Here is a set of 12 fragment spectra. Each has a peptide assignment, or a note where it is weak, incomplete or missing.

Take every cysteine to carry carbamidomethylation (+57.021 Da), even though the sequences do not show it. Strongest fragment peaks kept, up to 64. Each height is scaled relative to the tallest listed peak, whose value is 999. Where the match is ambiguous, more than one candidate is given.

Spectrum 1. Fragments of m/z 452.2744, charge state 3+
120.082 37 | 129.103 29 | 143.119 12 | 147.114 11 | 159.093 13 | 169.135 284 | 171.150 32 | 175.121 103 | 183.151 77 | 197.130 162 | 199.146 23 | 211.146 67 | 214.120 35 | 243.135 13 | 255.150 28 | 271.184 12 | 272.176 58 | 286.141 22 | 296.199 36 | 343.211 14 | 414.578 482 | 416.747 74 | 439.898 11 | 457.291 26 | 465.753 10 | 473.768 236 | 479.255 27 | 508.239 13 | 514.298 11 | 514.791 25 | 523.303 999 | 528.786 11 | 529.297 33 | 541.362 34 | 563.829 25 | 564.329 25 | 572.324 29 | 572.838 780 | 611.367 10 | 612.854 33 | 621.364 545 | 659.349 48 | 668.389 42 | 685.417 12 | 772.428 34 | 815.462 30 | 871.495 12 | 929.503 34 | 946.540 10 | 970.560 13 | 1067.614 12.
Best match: LPVVNFGSPLRR
Match confidence: confident
Molecular formula: C62H103N19O15
Monoisotopic mass: 1353.7881 Da
Protein: MAP7 domain-containing protein 2 (MAP7D2, Q96T17)
Protein positions: 266-277
Species: Homo sapiens
Measured neutral mass: 1353.801 Da
Peak labels: immonium F at 120.082, int. PV-28 at 169.135, int. VV-28 at 171.150, y1 at 175.121, a2 at 183.151, int. PV at 197.130, int. VV at 199.146, b2 at 211.146, int. VN at 214.120, y4(2+) at 271.184, int. PVV at 296.199, y6(2+) at 343.211, y11(3+) at 414.578, y7(2+) at 416.747, y8(2+) at 473.768, y9-18(2+) at 514.298, y9-17(2+) at 514.791, y9(2+) at 523.303, y4 at 541.362, y10-18(2+) at 563.829, y10-17(2+) at 564.329, y10(2+) at 572.838, y5-17 at 611.367, y11-17(2+) at 612.854, y11(2+) at 621.364, y6-17 at 668.389, y6 at 685.417, y7-17 at 815.462, y8-17 at 929.503

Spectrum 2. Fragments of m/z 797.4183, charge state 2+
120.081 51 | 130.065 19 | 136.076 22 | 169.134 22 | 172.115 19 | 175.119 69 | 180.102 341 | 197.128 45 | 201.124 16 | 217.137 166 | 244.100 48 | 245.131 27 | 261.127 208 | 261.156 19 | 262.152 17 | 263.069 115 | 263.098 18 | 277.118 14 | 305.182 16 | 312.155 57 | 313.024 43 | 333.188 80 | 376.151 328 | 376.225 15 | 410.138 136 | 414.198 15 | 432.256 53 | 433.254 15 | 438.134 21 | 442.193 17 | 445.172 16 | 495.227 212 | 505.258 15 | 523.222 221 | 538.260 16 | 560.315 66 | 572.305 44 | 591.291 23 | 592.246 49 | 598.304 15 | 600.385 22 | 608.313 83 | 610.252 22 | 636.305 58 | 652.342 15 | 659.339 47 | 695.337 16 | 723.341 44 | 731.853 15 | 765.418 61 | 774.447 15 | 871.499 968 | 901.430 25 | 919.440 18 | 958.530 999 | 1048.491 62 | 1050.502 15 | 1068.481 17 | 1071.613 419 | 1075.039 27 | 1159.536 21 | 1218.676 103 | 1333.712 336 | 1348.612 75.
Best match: LM[Oxidation]DFLSPTLQVASR
Match confidence: confident
Molecular formula: C70H116N18O22S
Monoisotopic mass: 1592.8232 Da
Protein: Bcl-2-like protein 15 (BCL2L15, Q5TBC7)
Protein positions: 19-32
Species: Homo sapiens
Measured neutral mass: 1592.822 Da
Peak labels: immonium F at 120.081, y1 at 175.119, b2-64 at 197.128, int. LS at 201.124, b2 at 261.127, y2 at 262.152, int. M[Oxidation]D at 263.069, b3-64 at 312.155, y3 at 333.188, b3 at 376.151, int. M[Oxidation]DF at 410.138, y4 at 432.256, a4 at 495.227, b4 at 523.222, y5 at 560.315, b5-64 at 572.305, a5 at 608.313, b5 at 636.305, b6-64 at 659.339, b6 at 723.341, p-64(2+) at 765.418, y7 at 774.447, y8 at 871.499, y9 at 958.530, y10 at 1071.613, y11 at 1218.676, y12 at 1333.712

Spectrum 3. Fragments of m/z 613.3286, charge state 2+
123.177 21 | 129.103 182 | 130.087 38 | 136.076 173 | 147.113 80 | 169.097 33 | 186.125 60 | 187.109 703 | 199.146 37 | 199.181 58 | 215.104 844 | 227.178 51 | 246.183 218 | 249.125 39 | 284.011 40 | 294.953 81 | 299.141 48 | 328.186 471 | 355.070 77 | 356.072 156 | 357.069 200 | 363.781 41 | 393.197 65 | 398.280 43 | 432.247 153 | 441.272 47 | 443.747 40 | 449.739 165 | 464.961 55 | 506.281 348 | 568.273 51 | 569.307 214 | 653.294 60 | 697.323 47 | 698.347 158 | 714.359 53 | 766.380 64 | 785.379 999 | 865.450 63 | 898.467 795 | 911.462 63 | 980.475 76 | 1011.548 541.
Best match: N[Deamidated]VLLSEHGEVK
Match confidence: confident
Molecular formula: C53H88N14O19
Monoisotopic mass: 1224.6350 Da
Protein: Serine/threonine-protein kinase 24 (STK24, Q9Y6E0)
Protein positions: 161-171
Species: Homo sapiens
Measured neutral mass: 1224.643 Da
Peak labels: y1-18 at 129.103, y1-17 at 130.087, y1 at 147.113, a2 at 187.109, int. LL-28 at 199.181, b2 at 215.104, int. LL at 227.178, y2 at 246.183, b3 at 328.186, y7(2+) at 393.197, y4 at 432.247, b4 at 441.272, y8(2+) at 449.739, y9(2+) at 506.281, y5 at 569.307, y6 at 698.347, y7 at 785.379, y8 at 898.467, b9 at 980.475, y9 at 1011.548

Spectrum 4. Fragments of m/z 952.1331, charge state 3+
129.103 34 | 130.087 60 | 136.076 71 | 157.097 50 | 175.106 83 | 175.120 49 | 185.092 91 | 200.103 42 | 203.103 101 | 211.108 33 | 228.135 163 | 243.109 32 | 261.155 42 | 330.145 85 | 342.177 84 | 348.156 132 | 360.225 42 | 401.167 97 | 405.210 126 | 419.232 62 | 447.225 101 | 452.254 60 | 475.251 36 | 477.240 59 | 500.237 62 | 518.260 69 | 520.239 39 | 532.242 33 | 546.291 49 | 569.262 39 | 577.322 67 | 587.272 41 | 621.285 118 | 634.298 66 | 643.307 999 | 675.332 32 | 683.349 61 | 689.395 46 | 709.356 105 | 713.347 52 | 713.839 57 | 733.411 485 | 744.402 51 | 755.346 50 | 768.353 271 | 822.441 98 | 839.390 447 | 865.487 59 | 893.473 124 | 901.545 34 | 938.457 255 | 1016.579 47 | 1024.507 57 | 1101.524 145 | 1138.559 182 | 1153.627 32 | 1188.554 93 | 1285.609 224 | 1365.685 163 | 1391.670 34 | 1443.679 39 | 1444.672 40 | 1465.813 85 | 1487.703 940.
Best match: RVEILANDQ[Deamidated]GNRTTPSYVAFTDTER
Match confidence: doubtful
Other possibilities: RVEILAN[Deamidated]DQGNRTTPSYVAFTDTER [doubtful]; RVEILANDQGNR[Deamidated]TTPSYVAFTDTER [doubtful]; RVEILANDQGN[Deamidated]RTTPSYVAFTDTER [doubtful]
Positional isomers that this scan does not fully resolve.
Measured neutral mass: 2853.377 Da
Peak labels (first sequence): immonium Y at 136.076, int. PS-28 at 157.097, int. TT-28 at 175.106, y1 at 175.120, int. PS at 185.092, int. TT at 203.103, int. PSY-18 at 330.145, int. PSY at 348.156, y3 at 405.210, int. VAFT at 419.232, int. PSYV at 447.225, int. PSYVA at 518.260, y4 at 520.239, y5 at 621.285, y11-18(2+) at 634.298, y11(2+) at 643.307, y6 at 768.353, y7 at 839.390, y8 at 938.457, y9 at 1101.524, y10 at 1188.554, y11 at 1285.609, y13 at 1487.703

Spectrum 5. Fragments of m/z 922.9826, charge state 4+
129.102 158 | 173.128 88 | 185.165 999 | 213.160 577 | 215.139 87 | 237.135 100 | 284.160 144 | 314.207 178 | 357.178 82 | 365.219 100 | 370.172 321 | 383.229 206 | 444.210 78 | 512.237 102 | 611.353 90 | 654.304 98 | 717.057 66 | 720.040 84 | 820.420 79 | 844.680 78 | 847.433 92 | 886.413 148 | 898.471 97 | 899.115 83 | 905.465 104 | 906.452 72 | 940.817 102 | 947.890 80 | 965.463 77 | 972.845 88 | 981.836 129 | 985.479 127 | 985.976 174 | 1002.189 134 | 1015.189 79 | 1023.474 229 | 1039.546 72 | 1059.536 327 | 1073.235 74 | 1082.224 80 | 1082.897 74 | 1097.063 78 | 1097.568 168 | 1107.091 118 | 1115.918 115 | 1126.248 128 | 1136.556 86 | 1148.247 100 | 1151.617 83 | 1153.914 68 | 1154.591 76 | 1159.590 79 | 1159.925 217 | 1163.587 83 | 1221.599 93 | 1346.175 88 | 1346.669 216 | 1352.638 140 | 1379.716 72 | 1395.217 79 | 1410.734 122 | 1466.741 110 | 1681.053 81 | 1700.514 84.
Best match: VLTSLGDAIKHLDDLKGTFAQLSELHCDKLHVD
Match confidence: fairly confident
Molecular formula: C162H262N44O52S
Monoisotopic mass: 3687.8930 Da
Protein: Hemoglobin subunit gamma-2 (HBG2, P69892)
Protein positions: 68-100
Species: Homo sapiens
Measured neutral mass: 3687.901 Da
Peak labels: a2 at 185.165, b2 at 213.160, int. LT at 215.139, int. HV at 237.135, b3 at 314.207, int. LGDA at 357.178, y3 at 370.172, b4-18 at 383.229, y8(2+) at 512.237, y5 at 611.353, y30(4+) at 844.680, y7 at 886.413, y15(2+) at 906.452, y17(2+) at 985.479, y17(2+) isotope at 985.976, y8 at 1023.474, y19-18(2+) at 1097.063, y19-17(2+) at 1097.568, y9 at 1136.556, y20-18(2+) at 1154.591, y31(3+) at 1159.590, y31(3+) isotope at 1159.925, y20(2+) at 1163.587, y23(2+) at 1346.175, y23(2+) isotope at 1346.669, y11 at 1352.638, y25(2+) at 1466.741

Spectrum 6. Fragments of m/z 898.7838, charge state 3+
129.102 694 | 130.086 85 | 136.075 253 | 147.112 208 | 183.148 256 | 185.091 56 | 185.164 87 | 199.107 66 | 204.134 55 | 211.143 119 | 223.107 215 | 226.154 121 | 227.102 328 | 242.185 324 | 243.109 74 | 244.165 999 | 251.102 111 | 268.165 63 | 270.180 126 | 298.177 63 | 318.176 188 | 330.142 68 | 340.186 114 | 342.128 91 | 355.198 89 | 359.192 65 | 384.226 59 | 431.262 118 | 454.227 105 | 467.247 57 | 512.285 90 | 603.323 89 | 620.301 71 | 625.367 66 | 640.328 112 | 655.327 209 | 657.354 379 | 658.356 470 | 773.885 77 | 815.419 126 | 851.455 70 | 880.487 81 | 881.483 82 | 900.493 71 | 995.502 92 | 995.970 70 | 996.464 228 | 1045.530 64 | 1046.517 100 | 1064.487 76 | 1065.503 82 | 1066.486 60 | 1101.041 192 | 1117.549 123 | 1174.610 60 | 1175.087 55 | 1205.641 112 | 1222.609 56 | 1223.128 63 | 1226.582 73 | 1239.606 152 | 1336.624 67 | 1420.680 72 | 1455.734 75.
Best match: YSPLGSPDRPWAKPEDPSLLEDPK
Match confidence: fairly confident
Molecular formula: C122H184N30O39
Monoisotopic mass: 2693.3337 Da
Measured neutral mass: 2693.330 Da
Peak labels: y1-18 at 129.102, y1-17 at 130.086, immonium Y at 136.075, y1 at 147.112, a2 at 223.107, y2-18 at 226.154, y2 at 244.165, b2 at 251.102, int. PLG at 268.165, int. SPL at 298.177, b3-18 at 330.142, int. PED at 342.128, int. KPE at 355.198, y3 at 359.192, y11(2+) at 620.301, int. PSLLED at 655.327, y22(3+) at 815.419, y9-18 at 995.502, y18(2+) at 1045.530, y20(2+) at 1117.549, y11 at 1239.606, b13 at 1455.734

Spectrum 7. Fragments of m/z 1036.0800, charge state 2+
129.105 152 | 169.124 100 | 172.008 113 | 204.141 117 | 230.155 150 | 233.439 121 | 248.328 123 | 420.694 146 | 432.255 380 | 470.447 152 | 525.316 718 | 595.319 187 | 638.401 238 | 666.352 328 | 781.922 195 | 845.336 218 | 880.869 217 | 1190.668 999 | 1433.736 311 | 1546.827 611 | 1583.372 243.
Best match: [Carbamyl]-VLRIINEPTAAAIAYGLDK
Match confidence: tentative
Measured neutral mass: 2070.145 Da
Peak labels: y5 at 595.319, y6 at 666.352, y14 at 1433.736, y15 at 1546.827

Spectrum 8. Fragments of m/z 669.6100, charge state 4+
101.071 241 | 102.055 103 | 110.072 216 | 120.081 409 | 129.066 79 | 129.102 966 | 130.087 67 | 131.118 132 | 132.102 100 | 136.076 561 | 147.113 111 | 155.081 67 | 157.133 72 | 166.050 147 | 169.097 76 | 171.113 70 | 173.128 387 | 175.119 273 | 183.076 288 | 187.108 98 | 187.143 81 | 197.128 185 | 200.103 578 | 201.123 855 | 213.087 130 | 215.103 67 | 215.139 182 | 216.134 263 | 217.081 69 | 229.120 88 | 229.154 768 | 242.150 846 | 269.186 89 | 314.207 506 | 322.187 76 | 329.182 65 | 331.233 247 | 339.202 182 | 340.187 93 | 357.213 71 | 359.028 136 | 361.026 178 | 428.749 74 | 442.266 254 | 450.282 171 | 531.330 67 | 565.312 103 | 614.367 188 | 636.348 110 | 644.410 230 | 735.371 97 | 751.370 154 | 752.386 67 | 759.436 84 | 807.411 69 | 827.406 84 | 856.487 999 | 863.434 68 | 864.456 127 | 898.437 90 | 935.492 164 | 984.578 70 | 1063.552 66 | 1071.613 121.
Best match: AQIQEQHVQIDVDVSKPDLTAALR picked at isotope +1
Match confidence: fairly confident
Molecular formula: C115H192N34O39
Monoisotopic mass: 2673.4086 Da
Protein: Vimentin (VIM, P08670)
Protein positions: 247-270
Species: Homo sapiens
Measured neutral mass: 2674.411 Da (M+1 peak)
Peak labels: immonium Q at 101.071, immonium E at 102.055, immonium H at 110.072, y1 at 175.119, b2-17 at 183.076, b2 at 200.103, int. LTAA at 357.213, y8(2+) at 428.749, y5 at 531.330, y6 at 644.410, y7 at 759.436, y8 at 856.487, y9 at 984.578, b19-18(2+) at 1063.552, y10 at 1071.613

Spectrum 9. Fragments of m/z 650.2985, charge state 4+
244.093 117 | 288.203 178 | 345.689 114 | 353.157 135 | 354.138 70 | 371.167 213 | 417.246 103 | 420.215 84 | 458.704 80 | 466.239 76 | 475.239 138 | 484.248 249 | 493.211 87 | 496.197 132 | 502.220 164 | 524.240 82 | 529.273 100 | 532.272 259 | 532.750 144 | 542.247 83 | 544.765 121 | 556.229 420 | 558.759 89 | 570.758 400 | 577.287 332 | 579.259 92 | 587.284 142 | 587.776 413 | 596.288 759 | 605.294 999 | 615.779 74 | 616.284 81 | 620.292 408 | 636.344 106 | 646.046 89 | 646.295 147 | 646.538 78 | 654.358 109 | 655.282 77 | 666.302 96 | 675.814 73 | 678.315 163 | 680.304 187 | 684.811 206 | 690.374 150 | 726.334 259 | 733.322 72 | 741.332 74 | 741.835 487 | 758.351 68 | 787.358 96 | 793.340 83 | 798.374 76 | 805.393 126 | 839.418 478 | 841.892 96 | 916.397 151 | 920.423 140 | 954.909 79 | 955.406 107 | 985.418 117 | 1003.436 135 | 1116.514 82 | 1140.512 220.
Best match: KREDEEESLNEVGYDDIGGCRK
Match confidence: confident
Molecular formula: C105H168N32O43S
Monoisotopic mass: 2597.1664 Da
Protein: Transitional endoplasmic reticulum ATPase (VCP, P55072)
Protein positions: 190-211
Species: Homo sapiens
Measured neutral mass: 2597.165 Da
Peak labels: int. NE at 244.093, y6(2+) at 345.689, b7(2+) at 458.704, b8-18(2+) at 493.211, b8(2+) at 502.220, b4 at 529.273, y9(2+) at 542.247, b9(2+) at 558.759, y10(2+) at 570.758, y5 at 577.287, b10(2+) at 615.779, b10(2+) isotope at 616.284, y11(2+) at 620.292, p-17(4+) at 646.046, p-17(4+) isotope at 646.295, y12-18(2+) at 675.814, b11(2+) at 680.304, y12(2+) at 684.811, y6 at 690.374, y13-17(2+) at 733.322, y13(2+) at 741.835, b13(2+) at 758.351, b6 at 787.358, y14(2+) at 798.374, y7 at 805.393, y15(2+) at 841.892, b7 at 916.397, y8 at 920.423, b16(2+) at 954.909, b16(2+) isotope at 955.406, b8-18 at 985.418, b8 at 1003.436, b9 at 1116.514, y10 at 1140.512

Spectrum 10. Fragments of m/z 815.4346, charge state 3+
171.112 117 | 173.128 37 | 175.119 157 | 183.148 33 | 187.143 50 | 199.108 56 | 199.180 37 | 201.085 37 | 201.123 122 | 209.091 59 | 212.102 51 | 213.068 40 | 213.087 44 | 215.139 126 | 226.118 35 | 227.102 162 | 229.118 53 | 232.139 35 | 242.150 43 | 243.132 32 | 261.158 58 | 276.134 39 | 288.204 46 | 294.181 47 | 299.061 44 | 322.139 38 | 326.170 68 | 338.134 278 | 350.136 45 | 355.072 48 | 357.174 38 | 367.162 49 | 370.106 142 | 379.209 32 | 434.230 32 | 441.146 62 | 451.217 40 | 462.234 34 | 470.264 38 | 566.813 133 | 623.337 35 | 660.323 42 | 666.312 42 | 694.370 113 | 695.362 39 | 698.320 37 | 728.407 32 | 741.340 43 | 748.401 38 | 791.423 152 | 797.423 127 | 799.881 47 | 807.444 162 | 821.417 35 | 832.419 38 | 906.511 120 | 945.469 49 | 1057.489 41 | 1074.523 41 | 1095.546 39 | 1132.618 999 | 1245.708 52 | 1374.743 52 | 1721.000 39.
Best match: PPPPNWRQPELPEVIAMLGFR
Match confidence: fairly confident
Molecular formula: C114H174N30O28S
Monoisotopic mass: 2443.2835 Da
Protein: Catenin delta-1 (CTNND1, O60716)
Protein positions: 358-378
Species: Homo sapiens
Measured neutral mass: 2443.282 Da
Peak labels: y1 at 175.119, int. PEV at 326.170, y3 at 379.209, y10(2+) at 566.813, y5 at 623.337, y6 at 694.370, y14-18(2+) at 791.423, y10 at 1132.618, y11 at 1245.708, y12 at 1374.743

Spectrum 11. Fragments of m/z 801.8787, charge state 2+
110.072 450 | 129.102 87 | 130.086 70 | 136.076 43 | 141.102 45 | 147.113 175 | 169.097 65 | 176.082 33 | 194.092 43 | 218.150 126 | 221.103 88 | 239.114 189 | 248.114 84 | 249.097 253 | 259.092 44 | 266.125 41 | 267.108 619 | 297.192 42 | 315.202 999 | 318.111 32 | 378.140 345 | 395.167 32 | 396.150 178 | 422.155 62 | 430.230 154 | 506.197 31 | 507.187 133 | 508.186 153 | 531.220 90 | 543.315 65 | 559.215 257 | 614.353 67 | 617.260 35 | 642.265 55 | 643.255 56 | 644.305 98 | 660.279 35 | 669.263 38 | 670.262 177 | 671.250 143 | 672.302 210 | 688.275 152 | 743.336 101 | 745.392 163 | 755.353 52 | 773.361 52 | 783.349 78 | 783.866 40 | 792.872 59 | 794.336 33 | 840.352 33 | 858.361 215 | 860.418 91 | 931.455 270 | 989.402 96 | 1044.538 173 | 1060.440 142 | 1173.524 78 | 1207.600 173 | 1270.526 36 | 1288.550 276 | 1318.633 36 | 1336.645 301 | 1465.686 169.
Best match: HEEYIADMALDPAK
Match confidence: confident
Molecular formula: C70H107N17O24S
Monoisotopic mass: 1601.7396 Da
Protein: WD repeat-containing protein 55 (WDR55, Q9H6Y2)
Protein positions: 167-180
Species: Homo sapiens
Measured neutral mass: 1601.743 Da
Peak labels: immonium H at 110.072, y1-18 at 129.102, y1-17 at 130.086, immonium Y at 136.076, int. PA-28 at 141.102, y1 at 147.113, int. PA at 169.097, y2 at 218.150, a2 at 239.114, b2-18 at 249.097, int. EE at 259.092, b2 at 267.108, y3-18 at 297.192, y3 at 315.202, int. ADM at 318.111, b3-18 at 378.140, b3 at 396.150, int. EEY at 422.155, y4 at 430.230, a4 at 531.220, y5 at 543.315, b4 at 559.215, y6 at 614.353, a5 at 644.305, b5 at 672.302, b6 at 743.336, y7 at 745.392, p-18(2+) at 792.872, b7-18 at 840.352, b7 at 858.361, y8 at 860.418, y9 at 931.455, b8 at 989.402, y10 at 1044.538, b9 at 1060.440, b10 at 1173.524, y11 at 1207.600, b11 at 1288.550, y12-18 at 1318.633, y12 at 1336.645, y13 at 1465.686

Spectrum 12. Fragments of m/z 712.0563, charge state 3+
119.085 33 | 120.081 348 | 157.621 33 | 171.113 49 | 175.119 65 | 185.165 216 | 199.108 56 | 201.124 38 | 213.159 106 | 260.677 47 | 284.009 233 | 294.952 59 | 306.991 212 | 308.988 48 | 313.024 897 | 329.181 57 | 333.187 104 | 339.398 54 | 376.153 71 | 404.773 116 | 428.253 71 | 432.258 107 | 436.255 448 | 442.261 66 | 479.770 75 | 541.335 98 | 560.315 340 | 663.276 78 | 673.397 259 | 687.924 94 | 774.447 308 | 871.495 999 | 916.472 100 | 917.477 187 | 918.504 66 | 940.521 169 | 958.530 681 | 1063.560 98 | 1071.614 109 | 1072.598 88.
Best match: IVNTLLM[Oxidation]DFLSPTLQVASR
Match confidence: confident
Molecular formula: C95H160N24O29S
Monoisotopic mass: 2133.1504 Da
Protein: Bcl-2-like protein 15 (BCL2L15, Q5TBC7)
Protein positions: 14-32
Species: Homo sapiens
Measured neutral mass: 2133.147 Da
Peak labels: immonium F at 120.081, int. VA at 171.113, y1 at 175.119, a2 at 185.165, int. PT at 199.108, int. LS at 201.124, b2 at 213.159, int. NTL at 329.181, y3 at 333.187, int. LM[Oxidation]D at 376.153, b4 at 428.253, y4 at 432.258, y8(2+) at 436.255, y9(2+) at 479.770, b5 at 541.335, y5 at 560.315, y6 at 673.397, y7 at 774.447, y8 at 871.495, b8 at 916.472, y9-18 at 940.521, y9 at 958.530, b9 at 1063.560, y10 at 1071.614

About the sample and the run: Organism: Homo sapiens. Fragmentation by HCD.